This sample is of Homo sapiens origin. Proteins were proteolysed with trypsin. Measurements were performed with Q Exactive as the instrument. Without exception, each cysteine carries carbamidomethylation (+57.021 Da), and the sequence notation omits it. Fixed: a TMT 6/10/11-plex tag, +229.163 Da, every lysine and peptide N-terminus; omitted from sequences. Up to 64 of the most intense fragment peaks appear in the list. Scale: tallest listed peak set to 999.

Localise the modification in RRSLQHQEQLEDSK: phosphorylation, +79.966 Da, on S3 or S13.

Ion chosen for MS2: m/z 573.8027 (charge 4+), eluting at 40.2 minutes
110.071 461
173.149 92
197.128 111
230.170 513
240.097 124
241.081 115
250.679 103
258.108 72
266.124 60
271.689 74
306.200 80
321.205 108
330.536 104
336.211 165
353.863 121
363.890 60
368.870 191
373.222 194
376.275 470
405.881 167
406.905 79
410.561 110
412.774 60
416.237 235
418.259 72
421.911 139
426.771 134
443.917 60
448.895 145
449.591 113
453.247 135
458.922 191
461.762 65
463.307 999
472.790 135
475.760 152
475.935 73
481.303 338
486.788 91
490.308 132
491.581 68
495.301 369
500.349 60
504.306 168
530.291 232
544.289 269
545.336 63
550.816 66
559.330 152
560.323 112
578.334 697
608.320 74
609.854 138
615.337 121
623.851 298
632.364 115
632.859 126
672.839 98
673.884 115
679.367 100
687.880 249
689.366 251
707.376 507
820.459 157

Answer: S3 (RRS(ph)LQHQEQLEDSK). The site that agrees with y(2) at 463.307, y(3) at 578.334 and y(4) at 707.376 is S3 and not S13.

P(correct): 99%
What each peak is: 110.071 [H immonium]; 230.170 [intact tag]; 240.097 [QE-H2O internal]; 258.108 [QE internal]; 266.124 [QH internal]; 271.689 [b(2)++]; 306.200 [b(3)-H3PO4++]; 376.275 [y(1)]; 405.881 [b(7)+++]; 426.771 [b(5)-H3PO4++]; 448.895 [b(8)+++]; 463.307 [y(2)]; 475.760 [b(5)++]; 491.581 [b(9)+++]; 495.301 [b(6)-H3PO4++]; 544.289 [b(6)++]; 559.330 [b(7)-H3PO4++]; 560.323 [y(3)-H2O]; 578.334 [y(3)]; 608.320 [b(7)++]; 623.851 [b(8)-H3PO4++]; 672.839 [b(8)++]; 687.880 [b(9)-H3PO4++]; 689.366 [y(4)-H2O]; 707.376 [y(4)]; 820.459 [y(5)]